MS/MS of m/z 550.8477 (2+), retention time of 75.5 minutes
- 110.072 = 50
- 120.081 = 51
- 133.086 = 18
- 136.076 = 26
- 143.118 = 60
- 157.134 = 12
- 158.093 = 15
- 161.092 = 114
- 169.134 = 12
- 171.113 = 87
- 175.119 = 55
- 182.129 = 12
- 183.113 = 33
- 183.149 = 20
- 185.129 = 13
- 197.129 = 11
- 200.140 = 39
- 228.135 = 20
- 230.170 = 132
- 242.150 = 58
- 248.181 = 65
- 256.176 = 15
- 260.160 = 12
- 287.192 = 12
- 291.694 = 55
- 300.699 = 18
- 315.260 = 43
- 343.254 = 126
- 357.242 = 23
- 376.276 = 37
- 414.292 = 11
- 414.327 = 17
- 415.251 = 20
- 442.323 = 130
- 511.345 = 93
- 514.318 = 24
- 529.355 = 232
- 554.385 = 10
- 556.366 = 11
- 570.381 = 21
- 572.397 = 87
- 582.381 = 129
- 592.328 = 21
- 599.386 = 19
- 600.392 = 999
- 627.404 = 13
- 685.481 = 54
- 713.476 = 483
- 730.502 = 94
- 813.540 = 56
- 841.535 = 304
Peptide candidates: {"(+229.16)-LVSALQVAA": "99%"}
Mods: a TMT 6/10/11-plex tag on the N-terminus; Share of listed intensity explained: 81%; Protein: Adenylate kinase (adk, Q31L26); Location: 178-186; Species: Synechococcus elongatus; Precursor neutral mass: 1099.681 Da; Order taken from the database: none
Peaks accounted for: b4 (600.392), b5 (713.476), b6 (841.535), b3 (529.355), intact tag (230.170), b2 (442.323), b4-H2O (582.381), b1 (343.254), y2 (161.092), b3-H2O (511.345), internal VA (171.113), a4 (572.397), internal VA-CO (143.118), y3-H2O (242.150), a6 (813.540), a5 (685.481), a1 (315.260), internal QV-CO (200.140), internal QV (228.135), a2 (414.327), internal AL (185.129), y3 (260.160), internal AL-CO (157.134)

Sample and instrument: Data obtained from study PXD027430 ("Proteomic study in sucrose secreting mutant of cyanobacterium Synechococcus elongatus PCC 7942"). The material is from Synechococcus elongatus PCC 7942 = FACHB-805. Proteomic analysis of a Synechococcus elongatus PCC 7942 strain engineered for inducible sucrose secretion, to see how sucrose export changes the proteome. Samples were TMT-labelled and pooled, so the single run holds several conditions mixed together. Sample details: strain: PCC 7942. Digested with trypsin. The instrument was Q Exactive HF.